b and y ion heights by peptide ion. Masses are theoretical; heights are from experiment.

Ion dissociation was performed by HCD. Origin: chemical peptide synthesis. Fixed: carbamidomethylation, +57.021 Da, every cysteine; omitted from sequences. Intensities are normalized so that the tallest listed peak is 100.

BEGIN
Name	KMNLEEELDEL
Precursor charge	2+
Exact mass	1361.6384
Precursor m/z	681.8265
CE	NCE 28
| MZ | abundance | Annotation |
| --- | --- | --- |
| 132.102 | 50 | y1 |
| 260.143 | 3 | b2 |
| 261.145 | 19 | y2 |
| 374.186 | 10 | b3 |
| 376.171 | 14 | y3 |
| 437.702 | 10 | b7^2+ |
| 487.270 | 21 | b4 |
| 489.255 | 5 | y4 |
| 494.244 | 4 | b8^2+ |
| 551.758 | 13 | b9^2+ |
| 618.298 | 2 | y5 |
| 745.355 | 30 | b6 |
| 747.341 | 2 | y6 |
| 874.398 | 79 | b7 |
| 987.482 | 64 | b8 |
| 1102.509 | 100 | b9 |
| 1103.510 | 40 | y9 |
| 1231.551 | 37 | b10 |
END

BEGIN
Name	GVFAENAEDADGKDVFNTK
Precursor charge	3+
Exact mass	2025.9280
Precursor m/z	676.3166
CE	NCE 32
| MZ | abundance | Annotation |
| --- | --- | --- |
| 147.113 | 85 | y1 |
| 157.097 | 72 | b2 |
| 248.160 | 19 | y2 |
| 304.166 | 49 | b3 |
| 362.203 | 28 | y3 |
| 509.272 | 36 | y4 |
| 547.777 | 27 | y10^2+ |
| 608.340 | 34 | y5 |
| 669.812 | 24 | y12^2+ |
| 705.331 | 43 | y13^2+ |
| 723.367 | 43 | y6 |
| 762.352 | 71 | y14^2+ |
| 818.368 | 71 | b8 |
| 826.874 | 100 | y15^2+ |
| 862.392 | 95 | y16^2+ |
| 908.484 | 53 | y8 |
| 935.926 | 72 | y17^2+ |
| 1023.511 | 31 | y9 |
| 1094.548 | 38 | y10 |
| 1209.575 | 33 | y11 |
END

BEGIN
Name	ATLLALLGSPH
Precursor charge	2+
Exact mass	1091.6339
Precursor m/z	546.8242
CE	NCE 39
| MZ | abundance | Annotation |
| --- | --- | --- |
| 156.077 | 30 | y1 |
| 173.092 | 9 | b2 |
| 253.130 | 100 | y2 |
| 255.637 | 1 | y5^2+ |
| 286.176 | 10 | b3 |
| 340.162 | 8 | y3 |
| 397.183 | 23 | y4 |
| 399.260 | 7 | b4 |
| 470.297 | 4 | b5 |
| 510.267 | 17 | y5 |
| 583.381 | 1 | b6 |
| 623.351 | 10 | y6 |
| 694.388 | 14 | y7 |
| 807.472 | 5 | y8 |
| 920.556 | 1 | y9 |
END

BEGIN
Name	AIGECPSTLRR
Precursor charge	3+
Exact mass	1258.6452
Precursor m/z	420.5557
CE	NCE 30
| MZ | abundance | Annotation |
| --- | --- | --- |
| 175.119 | 6 | y1 |
| 185.128 | 5 | b2 |
| 242.150 | 1 | b3 |
| 273.180 | 1 | y4^2+ |
| 316.696 | 1 | y5^2+ |
| 365.222 | 7 | y6^2+ |
| 444.304 | 1 | y3 |
| 445.237 | 17 | y7^2+ |
| 509.759 | 4 | y8^2+ |
| 538.269 | 100 | y9^2+ |
| 545.352 | 1 | y4 |
| 594.811 | 4 | y10^2+ |
| 632.384 | 1 | y5 |
| 729.437 | 3 | y6 |
| 889.467 | 1 | y7 |
END

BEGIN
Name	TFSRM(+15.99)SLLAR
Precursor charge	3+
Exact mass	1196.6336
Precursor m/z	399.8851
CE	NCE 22
| MZ | abundance | Annotation |
| --- | --- | --- |
| 175.119 | 3 | y1 |
| 180.124 | 1 | y3^2+ |
| 236.666 | 1 | y4^2+ |
| 246.156 | 4 | y2 |
| 249.123 | 6 | b2 |
| 320.150 | 1 | b5^2+ |
| 359.240 | 18 | y3 |
| 363.666 | 1 | b6^2+ |
| 420.208 | 2 | b7^2+ |
| 431.750 | 2 | y7^2+ |
| 472.324 | 2 | y4 |
| 475.266 | 100 | y8^2+ |
| 492.257 | 1 | b4 |
| 548.800 | 30 | y9^2+ |
| 559.356 | 2 | y5 |
| 706.392 | 1 | y6 |
| 726.324 | 1 | b6 |
| 839.408 | 1 | b7 |
END

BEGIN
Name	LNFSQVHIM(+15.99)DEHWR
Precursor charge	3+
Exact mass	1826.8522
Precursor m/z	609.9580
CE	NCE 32
| MZ | abundance | Annotation |
| --- | --- | --- |
| 175.119 | 22 | y1 |
| 228.134 | 96 | b2 |
| 361.198 | 15 | y2 |
| 375.203 | 6 | b3 |
| 462.235 | 8 | b4 |
| 498.257 | 22 | y3 |
| 501.727 | 4 | y7^2+ |
| 570.256 | 59 | y8^2+ |
| 619.790 | 33 | y9^2+ |
| 627.300 | 33 | y4 |
| 683.820 | 20 | y10^2+ |
| 727.336 | 82 | y11^2+ |
| 742.327 | 16 | y5 |
| 800.870 | 100 | y12^2+ |
| 827.378 | 9 | b13^2+ |
| 857.891 | 53 | y13^2+ |
| 889.362 | 29 | y6 |
| 1002.446 | 28 | y7 |
| 1139.505 | 31 | y8 |
| 1238.573 | 8 | y9 |
END

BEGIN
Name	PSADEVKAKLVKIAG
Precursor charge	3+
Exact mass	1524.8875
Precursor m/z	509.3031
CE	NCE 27
| MZ | abundance | Annotation |
| --- | --- | --- |
| 147.076 | 16 | y2 |
| 185.092 | 21 | b2 |
| 256.129 | 4 | b3 |
| 260.160 | 7 | y3 |
| 300.708 | 1 | y6^2+ |
| 364.755 | 5 | y7^2+ |
| 371.156 | 11 | b4 |
| 388.255 | 7 | y4 |
| 399.703 | 6 | b8^2+ |
| 400.274 | 10 | y8^2+ |
| 463.751 | 15 | b9^2+ |
| 464.321 | 7 | y9^2+ |
| 487.324 | 8 | y5 |
| 500.199 | 16 | b5 |
| 513.855 | 24 | y10^2+ |
| 520.293 | 8 | b10^2+ |
| 569.827 | 7 | b11^2+ |
| 578.377 | 8 | y11^2+ |
| 599.267 | 8 | b6 |
| 600.408 | 11 | y6 |
| 633.874 | 20 | b12^2+ |
| 635.890 | 12 | y12^2+ |
| 671.409 | 55 | y13^2+ |
| 690.417 | 17 | b13^2+ |
| 714.925 | 100 | y14^2+ |
| 727.362 | 4 | b7 |
| 728.503 | 6 | y7 |
| 798.399 | 2 | b8 |
| 799.540 | 7 | y8 |
| 927.635 | 2 | y9 |
| 1026.703 | 1 | y10 |
| 1138.647 | 2 | b11 |
END

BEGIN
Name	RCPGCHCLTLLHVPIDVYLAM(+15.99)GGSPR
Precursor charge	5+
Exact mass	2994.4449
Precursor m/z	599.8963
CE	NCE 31
| MZ | abundance | Annotation |
| --- | --- | --- |
| 159.073 | 3 | b2^2+ |
| 175.119 | 9 | y1 |
| 272.172 | 8 | y2 |
| 310.645 | 18 | y6^2+ |
| 346.163 | 12 | y7^2+ |
| 359.204 | 4 | y3 |
| 402.705 | 4 | y8^2+ |
| 416.225 | 14 | y4 |
| 464.670 | 5 | b7^2+ |
| 473.247 | 89 | y5 |
| 484.237 | 4 | y9^2+ |
| 502.569 | 21 | b12^3+ |
| 521.212 | 7 | b8^2+ |
| 535.592 | 15 | b13^3+ |
| 543.280 | 4 | y15^3+ |
| 567.943 | 4 | b14^3+ |
| 580.975 | 22 | y16^3+ |
| 605.637 | 8 | b15^3+ |
| 620.282 | 43 | y6 |
| 628.278 | 11 | b10^2+ |
| 643.980 | 100 | b16^3+ |
| 652.352 | 4 | y18^3+ |
| 677.002 | 43 | b17^3+ |
| 684.820 | 20 | b11^2+ |
| 691.319 | 33 | y7 |
| 696.353 | 3 | y13^2+ |
| 731.357 | 8 | b18^3+ |
| 753.350 | 22 | b12^2+ |
| 802.884 | 39 | b13^2+ |
| 804.403 | 16 | y8 |
| 965.466 | 33 | b16^2+ |
| 967.467 | 6 | y9 |
| 1015.000 | 37 | b17^2+ |
| 1096.532 | 12 | b18^2+ |
END